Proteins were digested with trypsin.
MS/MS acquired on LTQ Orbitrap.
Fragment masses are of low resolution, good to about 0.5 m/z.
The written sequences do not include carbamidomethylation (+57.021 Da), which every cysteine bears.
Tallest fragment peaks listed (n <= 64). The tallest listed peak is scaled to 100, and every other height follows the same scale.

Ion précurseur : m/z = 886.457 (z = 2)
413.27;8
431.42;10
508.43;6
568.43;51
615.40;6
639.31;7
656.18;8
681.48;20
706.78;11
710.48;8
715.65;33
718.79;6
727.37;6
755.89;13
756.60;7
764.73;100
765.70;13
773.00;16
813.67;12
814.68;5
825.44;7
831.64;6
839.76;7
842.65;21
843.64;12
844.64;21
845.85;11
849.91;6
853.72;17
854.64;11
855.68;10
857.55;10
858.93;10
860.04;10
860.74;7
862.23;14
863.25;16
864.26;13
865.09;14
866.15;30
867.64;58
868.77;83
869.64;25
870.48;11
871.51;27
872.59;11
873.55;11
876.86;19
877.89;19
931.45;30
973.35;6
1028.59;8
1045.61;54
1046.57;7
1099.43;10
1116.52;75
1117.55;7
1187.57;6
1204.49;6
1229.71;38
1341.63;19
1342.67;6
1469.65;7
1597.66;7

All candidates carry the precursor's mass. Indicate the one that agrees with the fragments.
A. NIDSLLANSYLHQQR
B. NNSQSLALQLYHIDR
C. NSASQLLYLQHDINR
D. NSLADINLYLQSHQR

A = NIDSLLANSYLHQQR.

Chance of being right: 0.99
Peak identities:
- 413.27: b4-NH3 or y3-H2O
- 431.42: y3
- 568.43: y4
- 615.40: y10^2
- 639.31: b6-NH3
- 681.48: y5
- 710.48: b7-NH3
- 715.65: y12^2
- 727.37: b7
- 773.00: y13^2
- 844.64: y6
- 931.45: y7
- 1028.59: y8-NH3
- 1045.61: y8
- 1046.57: y8 13C
- 1116.52: y9
- 1117.55: y9 13C
- 1187.57: b11-NH3
- 1204.49: b11
- 1229.71: y10
- 1341.63: b12
- 1469.65: b13
- 1597.66: b14